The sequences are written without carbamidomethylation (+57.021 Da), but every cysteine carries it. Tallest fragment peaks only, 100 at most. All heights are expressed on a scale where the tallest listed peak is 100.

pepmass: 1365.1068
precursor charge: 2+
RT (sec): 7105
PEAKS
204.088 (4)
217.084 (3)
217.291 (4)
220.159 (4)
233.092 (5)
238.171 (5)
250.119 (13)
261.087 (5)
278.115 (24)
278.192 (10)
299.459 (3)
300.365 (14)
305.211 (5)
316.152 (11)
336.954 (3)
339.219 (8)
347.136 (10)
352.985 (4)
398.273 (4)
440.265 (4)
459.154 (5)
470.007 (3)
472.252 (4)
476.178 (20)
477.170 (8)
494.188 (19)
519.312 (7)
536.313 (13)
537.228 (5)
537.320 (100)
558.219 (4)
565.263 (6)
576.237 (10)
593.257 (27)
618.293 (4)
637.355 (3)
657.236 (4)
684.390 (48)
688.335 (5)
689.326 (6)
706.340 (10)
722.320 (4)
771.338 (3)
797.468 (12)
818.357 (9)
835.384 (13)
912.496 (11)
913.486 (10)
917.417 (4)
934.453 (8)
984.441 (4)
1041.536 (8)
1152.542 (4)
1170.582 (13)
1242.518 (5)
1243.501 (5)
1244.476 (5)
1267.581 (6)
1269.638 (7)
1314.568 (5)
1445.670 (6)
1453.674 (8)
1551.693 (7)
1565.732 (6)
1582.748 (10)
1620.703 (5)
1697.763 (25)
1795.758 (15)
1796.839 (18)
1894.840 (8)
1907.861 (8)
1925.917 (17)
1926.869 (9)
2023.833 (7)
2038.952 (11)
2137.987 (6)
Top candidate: NYSEVIEVDES(+79.97)DVEEDIFPTTSK(+4.03) [99%]
Chemical formula: C114H170[2H]4N25O50P
Explained intensity: 71%
Taxon: Homo sapiens
Neutral mass: 2728.199 Da
Annotation: 238.171 -> y2 +SK(+4.03) | 339.219 -> y3 +T | 440.265 -> y4 +T | 537.320 -> y5 +P | 684.390 -> y6 +F | 797.468 -> y7 +I | 912.496 -> y8 +D | 1041.536 -> y9 +E | 1170.582 -> y10 +E | 1269.638 -> y11 +V | 1551.693 -> y13 +S(+79.97)D | 1795.758 -> y15 +DE | 1894.840 -> y16 +V | 2023.833 -> y17 +E | 278.115 -> b2 +NY | 494.188 -> b4 +SE | 593.257 -> b5 +V | 706.340 -> b6 +I | 835.384 -> b7 +E | 934.453 -> b8 +V | 220.159 -> y2-H2O | 519.312 -> y5-H2O | 1582.748 -> y14-H3PO4 | 1697.763 -> y15-H3PO4 | 1796.839 -> y16-H3PO4 | 2038.952 -> y18-H3PO4 | 261.087 -> b2-NH3 | 347.136 -> b3-H2O | 476.178 -> b4-H2O | 477.170 -> b4-NH3 | 576.237 -> b5-NH3 | 688.335 -> b6-H2O | 689.326 -> b6-NH3 | 818.357 -> b7-NH3 | 917.417 -> b8-NH3 | 250.119 -> a2 | 565.263 -> a5 | 217.084 -> internal SE | 316.152 -> internal SEV

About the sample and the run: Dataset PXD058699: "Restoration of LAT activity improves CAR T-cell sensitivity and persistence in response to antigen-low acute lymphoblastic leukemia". The origin of the sample is Homo sapiens. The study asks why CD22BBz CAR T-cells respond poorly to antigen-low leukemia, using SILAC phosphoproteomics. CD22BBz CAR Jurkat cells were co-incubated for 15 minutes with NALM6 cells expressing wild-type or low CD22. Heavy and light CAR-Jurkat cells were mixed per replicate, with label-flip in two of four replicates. Experimental condition: strain: Jurkat (CD22BBz CAR clone) co-incubated with NALM6; material: cells; time: 15 min co-incubation; extract: phosphopeptides (TiO2 and Fe-NTA enrichment); fraction: high pH fraction 11. Digestion of the proteins employed trypsin. Precursors were fragmented using HCD; instrument: Q Exactive HF-X.